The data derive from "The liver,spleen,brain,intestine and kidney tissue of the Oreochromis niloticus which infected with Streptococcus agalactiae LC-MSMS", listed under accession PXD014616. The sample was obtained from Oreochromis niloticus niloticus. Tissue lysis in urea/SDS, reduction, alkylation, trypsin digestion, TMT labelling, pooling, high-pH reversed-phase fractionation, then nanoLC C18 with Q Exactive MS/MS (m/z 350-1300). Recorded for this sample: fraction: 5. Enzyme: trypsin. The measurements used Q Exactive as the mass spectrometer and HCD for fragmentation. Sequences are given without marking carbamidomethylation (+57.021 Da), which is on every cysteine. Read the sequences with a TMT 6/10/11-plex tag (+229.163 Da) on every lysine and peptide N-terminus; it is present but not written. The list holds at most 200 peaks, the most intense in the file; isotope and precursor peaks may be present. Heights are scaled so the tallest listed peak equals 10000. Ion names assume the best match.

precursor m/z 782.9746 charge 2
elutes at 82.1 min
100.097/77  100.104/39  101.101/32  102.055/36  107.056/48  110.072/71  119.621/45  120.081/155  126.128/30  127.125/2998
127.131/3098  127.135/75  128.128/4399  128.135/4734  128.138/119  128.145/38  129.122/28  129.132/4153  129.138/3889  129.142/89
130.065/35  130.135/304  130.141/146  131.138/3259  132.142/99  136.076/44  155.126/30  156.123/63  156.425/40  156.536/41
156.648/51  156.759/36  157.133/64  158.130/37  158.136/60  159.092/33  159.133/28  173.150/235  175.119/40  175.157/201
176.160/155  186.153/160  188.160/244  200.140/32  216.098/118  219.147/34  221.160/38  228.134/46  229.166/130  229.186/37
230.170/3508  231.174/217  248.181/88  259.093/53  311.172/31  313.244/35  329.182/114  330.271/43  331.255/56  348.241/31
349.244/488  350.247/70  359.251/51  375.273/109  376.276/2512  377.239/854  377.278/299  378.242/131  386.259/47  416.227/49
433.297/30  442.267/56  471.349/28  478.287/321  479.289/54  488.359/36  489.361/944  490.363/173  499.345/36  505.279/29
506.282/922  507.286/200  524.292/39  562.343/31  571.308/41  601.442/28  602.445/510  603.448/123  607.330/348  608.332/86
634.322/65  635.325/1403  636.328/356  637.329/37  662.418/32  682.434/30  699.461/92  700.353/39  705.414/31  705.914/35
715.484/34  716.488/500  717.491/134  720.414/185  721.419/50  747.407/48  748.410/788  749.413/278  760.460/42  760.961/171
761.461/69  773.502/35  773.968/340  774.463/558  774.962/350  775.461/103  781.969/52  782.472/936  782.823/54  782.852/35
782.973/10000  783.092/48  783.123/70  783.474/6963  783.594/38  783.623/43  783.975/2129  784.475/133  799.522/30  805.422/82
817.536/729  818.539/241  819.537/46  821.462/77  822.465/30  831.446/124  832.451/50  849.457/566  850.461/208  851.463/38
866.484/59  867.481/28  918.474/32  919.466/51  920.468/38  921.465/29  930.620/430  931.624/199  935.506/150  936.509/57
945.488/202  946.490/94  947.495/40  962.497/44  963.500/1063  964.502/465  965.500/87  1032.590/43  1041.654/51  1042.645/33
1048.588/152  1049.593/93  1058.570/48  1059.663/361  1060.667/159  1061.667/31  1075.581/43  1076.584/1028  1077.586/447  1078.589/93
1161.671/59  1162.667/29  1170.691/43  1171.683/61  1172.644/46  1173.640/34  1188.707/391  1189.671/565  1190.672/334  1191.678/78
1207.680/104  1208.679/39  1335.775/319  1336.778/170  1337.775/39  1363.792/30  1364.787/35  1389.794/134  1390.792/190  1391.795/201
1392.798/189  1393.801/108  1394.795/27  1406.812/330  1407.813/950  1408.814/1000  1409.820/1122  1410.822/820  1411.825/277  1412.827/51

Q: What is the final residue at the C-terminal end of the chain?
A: Lysine [K].

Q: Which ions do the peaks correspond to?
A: 376.276 y1, 489.361 y2, 602.445 y3, 716.488 y4, 817.536 y5, 930.620 y6, 1059.663 y7, 1188.707 y8, 377.239 b1, 506.282 b2, 635.325 b3, 748.410 b4, 849.457 b5, 963.500 b6, 1076.584 b7, 1189.671 b8, 359.251 y1-NH3, 471.349 y2-H2O, 699.461 y4-NH3, 799.522 y5-H2O, 1041.654 y7-H2O, 1170.691 y8-H2O, 1171.683 y8-NH3, 831.446 b5-H2O, 945.488 b6-H2O, 1058.570 b7-H2O, 1172.644 b8-NH3, 349.244 a1, 478.287 a2, 607.330 a3, 720.414 a4, 821.462 a5, 935.506 a6, 1048.588 a7, 1161.671 a8, 773.968 precursor-H2O 2+, 774.463 precursor-NH3 2+, 782.973 precursor 2+, 200.140 int NL-CO, 216.098 int TN, 228.134 int NL, 259.093 int EE, 311.172 int LTN-H2O, 329.182 int LTN, 442.267 int LTNL, 102.055 E immonium, 120.081 F immonium, 230.170 cleaved tag, 126.128 reporter ion, 127.125 reporter ion, 127.131 reporter ion, 127.135 reporter ion, 128.128 reporter ion, 128.135 reporter ion, 128.138 reporter ion, 129.132 reporter ion, 129.138 reporter ion, 129.142 reporter ion, 130.135 reporter ion, 130.141 reporter ion, 131.138 reporter ion, 132.142 reporter ion 13C, 231.174 cleaved tag 13C, 350.247 a1 13C, 377.278 y1 13C, 378.242 b1 13C, 479.289 a2 13C, 490.363 y2 13C, 507.286 b2 13C, 603.448 y3 13C, 608.332 a3 13C, 636.328 b3 13C, 637.329 b3 13C2, 717.491 y4 13C, 721.419 a4 13C, 749.413 b4 13C, 774.962 precursor-NH3 2+ 13C, 775.461 precursor-NH3 2+ 13C2, 783.474 precursor 2+ 13C, 783.975 precursor 2+ 13C2, 784.475 precursor 2+ 13C3, 818.539 y5 13C, 819.537 y5 13C2, 822.465 a5 13C, 832.451 b5-H2O 13C, 850.461 b5 13C, 851.463 b5 13C2, 931.624 y6 13C, 936.509 a6 13C, 946.490 b6-H2O 13C, 947.495 b6-H2O 13C2, 964.502 b6 13C, 965.500 b6 13C2, 1049.593 a7 13C, 1060.667 y7 13C, 1061.667 y7 13C2, 1077.586 b7 13C, 1078.589 b7 13C2, 1162.667 a8 13C, 1173.640 b8-NH3 13C, 1190.672 b8 13C, 1191.678 b8 13C2

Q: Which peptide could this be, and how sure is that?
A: FEELTNLIK
Estimated confidence: 0.99